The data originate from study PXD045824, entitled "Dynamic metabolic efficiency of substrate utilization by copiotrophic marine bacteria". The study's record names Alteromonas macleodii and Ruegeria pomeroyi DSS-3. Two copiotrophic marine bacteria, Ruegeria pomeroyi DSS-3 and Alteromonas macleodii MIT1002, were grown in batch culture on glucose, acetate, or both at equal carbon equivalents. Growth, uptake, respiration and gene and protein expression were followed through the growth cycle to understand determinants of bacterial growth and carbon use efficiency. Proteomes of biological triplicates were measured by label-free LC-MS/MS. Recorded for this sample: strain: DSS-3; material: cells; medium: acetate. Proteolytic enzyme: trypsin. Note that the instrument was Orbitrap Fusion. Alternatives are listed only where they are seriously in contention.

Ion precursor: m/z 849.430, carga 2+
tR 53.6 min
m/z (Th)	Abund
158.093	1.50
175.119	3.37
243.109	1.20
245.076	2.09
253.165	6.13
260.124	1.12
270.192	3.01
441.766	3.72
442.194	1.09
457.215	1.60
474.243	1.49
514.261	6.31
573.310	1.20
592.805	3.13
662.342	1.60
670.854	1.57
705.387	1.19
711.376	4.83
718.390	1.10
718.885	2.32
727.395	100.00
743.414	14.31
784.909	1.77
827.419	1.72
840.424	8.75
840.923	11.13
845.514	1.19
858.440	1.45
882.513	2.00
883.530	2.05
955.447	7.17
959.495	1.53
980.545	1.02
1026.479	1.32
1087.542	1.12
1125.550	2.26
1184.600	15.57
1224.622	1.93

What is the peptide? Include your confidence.
* EDIRPGATDAVVNQGR [99%]

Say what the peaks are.
175.119: y1
474.243: y4
573.310: y5
743.414: y7
858.440: y8
959.495: y9
1087.542: y11
1184.600: y12
592.805: y12 2+
670.854: y13 2+
727.395: y14 2+
784.909: y15 2+
245.076: b2
514.261: b4
840.424: b8
955.447: b9
1026.479: b10
1125.550: b11
1224.622: b12
158.093: y1-NH3
457.215: y4-NH3
662.342: y13-NH3 2+
718.390: y14-H2O 2+
718.885: y14-NH3 2+
840.923: p-NH3 2+
243.109: internal-NQ
270.192: internal-IR
442.194: internal-PGATD

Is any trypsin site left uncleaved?
Missed cleavages: none.

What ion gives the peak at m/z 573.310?
Peak m/z 573.310 -> y5: the last 5 residues (VNQGR), charge 1+.

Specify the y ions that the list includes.
y1, y4, y5, y7, y8, y9, y11, y12, y13, y14 and y15.